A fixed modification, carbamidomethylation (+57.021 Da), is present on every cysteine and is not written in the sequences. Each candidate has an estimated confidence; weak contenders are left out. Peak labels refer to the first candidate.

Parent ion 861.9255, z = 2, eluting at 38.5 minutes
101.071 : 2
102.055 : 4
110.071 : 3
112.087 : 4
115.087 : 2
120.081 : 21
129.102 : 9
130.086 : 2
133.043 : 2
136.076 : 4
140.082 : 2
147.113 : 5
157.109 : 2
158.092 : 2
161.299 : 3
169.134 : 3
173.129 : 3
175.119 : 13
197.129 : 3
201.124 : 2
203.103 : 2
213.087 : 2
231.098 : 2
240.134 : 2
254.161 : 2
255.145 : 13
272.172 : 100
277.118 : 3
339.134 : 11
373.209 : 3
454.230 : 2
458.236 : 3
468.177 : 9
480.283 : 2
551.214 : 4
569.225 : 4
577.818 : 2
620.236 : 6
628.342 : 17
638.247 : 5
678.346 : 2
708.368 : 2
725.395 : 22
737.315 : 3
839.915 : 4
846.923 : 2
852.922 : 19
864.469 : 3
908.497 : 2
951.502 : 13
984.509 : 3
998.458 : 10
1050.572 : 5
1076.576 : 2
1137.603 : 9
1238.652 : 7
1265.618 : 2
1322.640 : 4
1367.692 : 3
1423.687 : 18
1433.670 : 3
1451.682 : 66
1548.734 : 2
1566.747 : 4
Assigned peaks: 175.119 -> y(1), 272.172 -> y(2), 458.236 -> y(4), 628.342 -> y(6), 725.395 -> y(7), 577.818 -> y(11)(2+), 339.134 -> b(2), 468.177 -> b(3), 569.225 -> b(4), 998.458 -> b(8), 1265.618 -> b(11), 1322.640 -> b(12), 1451.682 -> b(13), 1548.734 -> b(14), 157.109 -> y(1)-H2O, 158.092 -> y(1)-NH3, 254.161 -> y(2)-H2O, 255.145 -> y(2)-NH3, 708.368 -> y(7)-NH3, 864.469 -> y(8)-NH3, 951.502 -> y(9)-NH3, 1050.572 -> y(10)-NH3, 1137.603 -> y(11)-NH3, 1238.652 -> y(12)-NH3, 1367.692 -> y(13)-NH3, 551.214 -> b(4)-H2O, 638.247 -> b(5)-H2O, 737.315 -> b(6)-H2O, 1433.670 -> b(13)-H2O, 1423.687 -> a(13), 852.922 -> prec-H2O(2+), 203.103 -> int. ET-CO, 213.087 -> int. ET-H2O, 231.098 -> int. ET, 277.118 -> int. FE, 454.230 -> int. PGLGE, 102.055 -> immonium E, 112.087 -> immonium R-NH3, 120.081 -> immonium F, 136.076 -> immonium Y
Call: [Formyl]-YFETSVSRPGLGEPR
Certainty: 0.85
Molecular formula: C76H115N21O25 | Error: -0.5 ppm | Intensity explained: 85% | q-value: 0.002 | Observed mass: 1721.836 Da | Residues the ladder does not order: Y1-F2, S5-R8, G10-L11

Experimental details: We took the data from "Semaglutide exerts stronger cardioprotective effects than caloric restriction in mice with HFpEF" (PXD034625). The sample derives from Mus musculus. Experimental condition: material: blood plasma. enzyme=trypsin. These are HCD spectra.